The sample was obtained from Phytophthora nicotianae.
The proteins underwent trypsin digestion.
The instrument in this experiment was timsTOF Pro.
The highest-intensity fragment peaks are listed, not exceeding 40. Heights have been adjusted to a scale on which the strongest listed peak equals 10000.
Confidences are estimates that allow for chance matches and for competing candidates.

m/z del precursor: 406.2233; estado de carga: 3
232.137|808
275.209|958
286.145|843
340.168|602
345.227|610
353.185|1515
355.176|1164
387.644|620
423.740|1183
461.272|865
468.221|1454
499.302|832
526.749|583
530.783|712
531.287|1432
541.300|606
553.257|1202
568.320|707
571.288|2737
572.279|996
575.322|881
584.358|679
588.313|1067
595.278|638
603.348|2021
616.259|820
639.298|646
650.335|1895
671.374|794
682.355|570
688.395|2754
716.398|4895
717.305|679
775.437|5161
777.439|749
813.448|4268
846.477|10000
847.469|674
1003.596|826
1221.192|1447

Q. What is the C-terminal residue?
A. K (lysine).

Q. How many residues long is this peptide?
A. Peptide length = 12 residues.

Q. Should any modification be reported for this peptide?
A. Modifications to report: none.

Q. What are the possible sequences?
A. GVDVASLNADKK
P(correct): 99%
Not ruled out: none

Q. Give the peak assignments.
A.
275.209 → y2
461.272 → y4
575.322 → y5
688.395 → y6
775.437 → y7
846.477 → y8
423.740 → y8 2+
530.783 → y10 2+
671.374 → y6-NH3
353.185 → b4-H2O

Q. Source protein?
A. H(+)-transporting two-sector ATPase (AM587_10013361, W2I7V0), residues 117 to 128.